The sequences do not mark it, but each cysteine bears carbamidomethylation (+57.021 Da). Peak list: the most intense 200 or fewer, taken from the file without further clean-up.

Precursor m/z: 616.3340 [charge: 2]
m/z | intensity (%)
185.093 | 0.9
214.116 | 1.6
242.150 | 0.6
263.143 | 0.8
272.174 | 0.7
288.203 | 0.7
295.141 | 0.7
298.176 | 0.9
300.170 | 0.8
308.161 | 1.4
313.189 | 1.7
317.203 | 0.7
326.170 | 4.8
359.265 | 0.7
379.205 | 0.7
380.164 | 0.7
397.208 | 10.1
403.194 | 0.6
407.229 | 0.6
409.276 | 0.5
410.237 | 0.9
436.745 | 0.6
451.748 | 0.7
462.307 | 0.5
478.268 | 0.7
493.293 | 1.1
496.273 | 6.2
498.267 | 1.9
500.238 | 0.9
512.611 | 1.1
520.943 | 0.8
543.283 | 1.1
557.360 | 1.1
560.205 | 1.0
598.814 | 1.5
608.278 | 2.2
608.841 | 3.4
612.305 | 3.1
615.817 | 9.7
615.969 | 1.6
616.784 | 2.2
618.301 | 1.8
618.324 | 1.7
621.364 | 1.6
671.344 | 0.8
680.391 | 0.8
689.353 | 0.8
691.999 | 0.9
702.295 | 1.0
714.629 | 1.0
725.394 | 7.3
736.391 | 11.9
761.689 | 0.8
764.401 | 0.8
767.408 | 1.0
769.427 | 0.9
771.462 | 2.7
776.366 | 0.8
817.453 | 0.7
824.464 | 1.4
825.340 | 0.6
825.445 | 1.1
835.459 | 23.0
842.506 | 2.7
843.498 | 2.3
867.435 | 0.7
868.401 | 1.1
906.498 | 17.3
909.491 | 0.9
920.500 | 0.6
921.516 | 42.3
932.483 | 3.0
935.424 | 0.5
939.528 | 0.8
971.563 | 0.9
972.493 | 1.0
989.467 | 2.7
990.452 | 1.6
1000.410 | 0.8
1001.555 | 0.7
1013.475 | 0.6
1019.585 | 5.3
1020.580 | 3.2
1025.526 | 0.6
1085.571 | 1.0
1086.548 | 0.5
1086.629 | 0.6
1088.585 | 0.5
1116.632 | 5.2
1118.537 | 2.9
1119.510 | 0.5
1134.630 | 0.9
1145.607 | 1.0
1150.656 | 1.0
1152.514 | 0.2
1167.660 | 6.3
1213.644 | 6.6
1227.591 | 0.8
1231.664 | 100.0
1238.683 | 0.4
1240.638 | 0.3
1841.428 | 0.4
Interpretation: DPLAVDK[hydroxyisobutyryl]IM[Oxidation]K
Certainty: 90%
Modified residues: hydroxyisobutyrylation on K7 and oxidation on M9 | Molecular formula: C54H94N12O18S | Calculated mass: 1230.6530 Da | Cleavages seen: 8 of 9 | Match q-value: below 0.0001 | Protein: Protein S100-A10 (S100a10, P08207) | Position in protein: 48-57 | Neutral mass: 1230.653 Da | Order not fixed by the main ion series: I8-M9
Marked peaks:
185.093,a2
298.176,a3
308.161,b3-H2O
326.170,b3
397.208,b4
407.229,y3
478.268,b5-H2O
496.273,b5
543.283,b9++
621.364,y4
736.391,y5
771.462,y6-CH4SO
817.453,y6-H2O
825.445,b7
835.459,y6
906.498,y7
920.500,b8-H2O
1001.555,y8-H2O
1019.585,y8
1020.580,y8 iso1
1085.571,b9
1116.632,y9
1231.664,p

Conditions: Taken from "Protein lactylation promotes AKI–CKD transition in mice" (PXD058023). This one is from Mus musculus. Experimental condition: material: kidney. Proteins were cut into peptides with trypsin. The peptides were measured on timsTOF Pro. Peaks come from MaxQuant's processed lists, in which most multiply charged fragments are given as 1+.